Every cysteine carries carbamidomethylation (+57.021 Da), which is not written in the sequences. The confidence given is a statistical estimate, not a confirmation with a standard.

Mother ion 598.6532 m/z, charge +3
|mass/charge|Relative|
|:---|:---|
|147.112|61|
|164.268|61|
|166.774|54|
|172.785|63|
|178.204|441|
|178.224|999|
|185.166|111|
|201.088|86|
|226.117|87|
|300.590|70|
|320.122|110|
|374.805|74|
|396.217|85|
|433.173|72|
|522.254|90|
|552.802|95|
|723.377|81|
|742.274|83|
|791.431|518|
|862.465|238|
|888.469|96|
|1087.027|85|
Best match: DGFVALSK[+114.0429]APDGYIVK [90%]
Molecular formula: C82H128N20O25
Explained intensity: 32%
Backbone bonds with an ion: 5 of 15
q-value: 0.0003
From protein: ATP-dependent RNA helicase DDX1 (DDX1, Q92499)
Species: Homo sapiens
Precursor neutral mass: 1792.938 Da
Ions assigned:
| m/z | ion |
|---|---|
| 147.112 | y1 |
| 791.431 | y7 |
| 396.217 | y7++ |
| 862.465 | y8 |
| 552.802 | y9++ |
| 320.122 | b3 |
| 433.173 | internal PDGY |

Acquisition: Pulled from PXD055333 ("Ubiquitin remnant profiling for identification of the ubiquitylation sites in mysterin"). The sample was taken from Homo sapiens. Experimental condition: strain: HEK293T; material: cells; genotype: mysterin ATPase mutant (K2426A/K2775A) overexpression; extract: K-ε-GG ubiquitin remnant peptide enrichment. Peptides were produced with trypsin as the protease. Instrument: Orbitrap Fusion Lumos (fragmentation by HCD).